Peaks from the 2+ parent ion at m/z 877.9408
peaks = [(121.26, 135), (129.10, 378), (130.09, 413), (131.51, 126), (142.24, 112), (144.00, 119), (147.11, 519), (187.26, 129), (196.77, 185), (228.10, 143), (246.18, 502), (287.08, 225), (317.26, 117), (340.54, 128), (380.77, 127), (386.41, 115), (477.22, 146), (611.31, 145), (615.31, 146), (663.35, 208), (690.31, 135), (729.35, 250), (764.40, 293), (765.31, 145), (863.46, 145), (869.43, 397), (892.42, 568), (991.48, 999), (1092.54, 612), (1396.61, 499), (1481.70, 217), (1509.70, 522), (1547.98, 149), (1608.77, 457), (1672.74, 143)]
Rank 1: RESELNYVTC[Carbamidomethyl]GSLVK
Reliability: very strong, 99%
PTMs: carbamidomethylation on C10
Molecular formula: C74H123N21O26S
Calculated monoisotopic mass: 1753.8669 Da
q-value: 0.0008
Protein: MIR domain-containing protein (sdf2l1, A0A8C4IP12)
Observed mass: 1753.867 Da
Specificity: one end was not made by the enzyme
Residues the ladder does not order: R1-L5, C10-S12
Assigned peaks:
- 991.48: b8
- 1092.54: b9
- 892.42: b7
- 1509.70: b13
- 147.11: y1
- 246.18: y2
- 1396.61: b12
- 1608.77: b14
- 130.09: y1-NH3
- 869.43: p-NH3++
- 129.10: y1-H2O
- 764.40: y7
- 729.35: b6
- 1481.70: a13
- 663.35: y6
- 615.31: b5

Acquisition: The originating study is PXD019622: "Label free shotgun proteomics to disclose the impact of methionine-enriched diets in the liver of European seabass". The sample was obtained from Dicentrarchus labrax. Sample conditions: material: liver; time: 85 days of feeding. The digest was prepared with trypsin. Run on Q Exactive.